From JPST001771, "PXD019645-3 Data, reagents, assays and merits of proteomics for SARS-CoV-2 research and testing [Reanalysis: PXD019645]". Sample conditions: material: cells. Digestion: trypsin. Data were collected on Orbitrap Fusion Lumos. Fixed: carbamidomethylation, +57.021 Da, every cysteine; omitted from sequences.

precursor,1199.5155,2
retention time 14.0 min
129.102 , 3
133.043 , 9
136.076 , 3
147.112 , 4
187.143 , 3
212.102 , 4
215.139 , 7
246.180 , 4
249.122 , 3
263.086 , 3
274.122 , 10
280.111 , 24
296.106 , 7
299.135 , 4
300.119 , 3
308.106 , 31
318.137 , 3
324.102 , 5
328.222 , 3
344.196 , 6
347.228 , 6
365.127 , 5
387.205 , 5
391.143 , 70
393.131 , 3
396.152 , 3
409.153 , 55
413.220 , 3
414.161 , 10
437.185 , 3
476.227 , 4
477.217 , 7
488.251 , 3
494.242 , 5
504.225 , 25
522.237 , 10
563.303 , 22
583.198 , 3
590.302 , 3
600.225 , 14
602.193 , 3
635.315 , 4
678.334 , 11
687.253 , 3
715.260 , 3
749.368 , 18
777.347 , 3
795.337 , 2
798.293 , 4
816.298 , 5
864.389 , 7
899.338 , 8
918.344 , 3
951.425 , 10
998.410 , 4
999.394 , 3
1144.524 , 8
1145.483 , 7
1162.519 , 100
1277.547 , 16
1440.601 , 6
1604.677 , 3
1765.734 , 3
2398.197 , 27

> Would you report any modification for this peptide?
Nope.

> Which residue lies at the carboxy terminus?
The residue is lysine (K).

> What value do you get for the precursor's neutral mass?
A neutral mass of 2397.016 Da follows from (m/z − 1.00728) × 2.

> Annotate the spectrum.
- y1 +K, 147.11
- y2 +V, 246.18
- y3 +T, 347.23
- y5 +SE, 563.30
- y6 +D, 678.33
- y7 +A, 749.37
- y8 +D, 864.39
- y9 +S, 951.43
- y11 +PN, 1162.52
- y12 +D, 1277.55
- y13 +Y, 1440.60
- b2 +CF, 308.11
- b3 +T, 409.15
- b4 +L, 522.24
- b5 +L, 635.32
- y1-H2O, 129.10
- y11-H2O, 1144.52
- y11-NH3, 1145.48
- b3-H2O, 391.14
- b4-H2O, 504.23
- b6-H2O, 777.35
- a1, 133.04
- a2, 280.11
- a4, 494.24
- TL-CO internal, 187.14
- PN internal, 212.10
- TL internal, 215.14
- FT internal, 249.12
- LC internal, 274.12
- CY-CO internal, 296.11
- PNS internal, 299.14
- CY internal, 324.10
- TLL internal, 328.22
- LLC internal, 387.21
- DPNS internal, 414.16
- LCY internal, 437.19
- TLLC internal, 488.25
- PNSDAD internal, 600.23
- CYYD internal, 602.19
- Imm-Y, 136.08

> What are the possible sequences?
{"CFTLLCYYDPNSDADSETVK": "very high, 99%"}

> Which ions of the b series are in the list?
b2, b3, b4 and b5.

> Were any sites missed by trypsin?
No.